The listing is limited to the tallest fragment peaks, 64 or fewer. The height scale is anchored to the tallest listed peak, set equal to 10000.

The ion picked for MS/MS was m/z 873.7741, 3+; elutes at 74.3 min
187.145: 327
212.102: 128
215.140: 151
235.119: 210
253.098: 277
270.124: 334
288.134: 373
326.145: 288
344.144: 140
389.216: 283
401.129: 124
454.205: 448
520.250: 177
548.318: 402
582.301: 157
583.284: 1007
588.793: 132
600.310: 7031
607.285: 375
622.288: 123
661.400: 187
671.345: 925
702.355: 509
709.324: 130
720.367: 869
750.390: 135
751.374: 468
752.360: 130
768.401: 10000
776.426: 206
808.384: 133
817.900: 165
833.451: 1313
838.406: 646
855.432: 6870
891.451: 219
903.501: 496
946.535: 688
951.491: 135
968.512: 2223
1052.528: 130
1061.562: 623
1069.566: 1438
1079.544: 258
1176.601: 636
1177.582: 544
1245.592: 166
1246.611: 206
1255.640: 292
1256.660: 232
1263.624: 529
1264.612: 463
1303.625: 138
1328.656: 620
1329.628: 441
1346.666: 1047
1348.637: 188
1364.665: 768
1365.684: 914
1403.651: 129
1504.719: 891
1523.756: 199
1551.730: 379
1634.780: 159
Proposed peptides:
* GDLPHSILLDDSTWTLSPAPNNQK (confidence 99%)
Formula: C115H179N31O39; Calculated monoisotopic mass: 2618.2976 Da; Error: +1.1 ppm; Share of listed intensity explained: 84%; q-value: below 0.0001; Protein's organism: Sordaria macrospora; Neutral mass: 2618.300 Da; Order taken from the database: G1-H5, P20-N21, N22-K24
Peaks accounted for:
187.145 internal TL-CO
212.102 internal PN
215.140 internal TL
235.119 internal PH
270.124 internal TW-H2O
288.134 internal TW
326.145 internal PNN
344.144 internal LDD
389.216 y3
454.205 internal PNNQ
520.250 b5
548.318 internal PHSIL
583.284 y5-NH3
588.793 b11++
600.310 y5
607.285 b6
661.400 internal PHSILL
671.345 y6
702.355 b7-H2O
720.367 b7
751.374 y7-NH3
768.401 y7
833.451 b8
838.406 y8-NH3
855.432 y8
946.535 b9
951.491 y9-NH3
968.512 y9
1052.528 y10-NH3
1061.562 b10
1069.566 y10
1176.601 b11
1245.592 b12-H2O
1255.640 y11
1263.624 b12
1346.666 b13-H2O
1364.665 b13

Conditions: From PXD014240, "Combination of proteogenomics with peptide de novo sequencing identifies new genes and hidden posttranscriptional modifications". Sampled organism(s): Sordaria macrospora. Sample details: strain: R19027 (wild type); genotype: wild type; genome: PRJNA391581; material: mycelium; time: 7 days; medium: BMM liquid medium; method: trypsin digestion, pH 8. Cleavage enzyme: trypsin.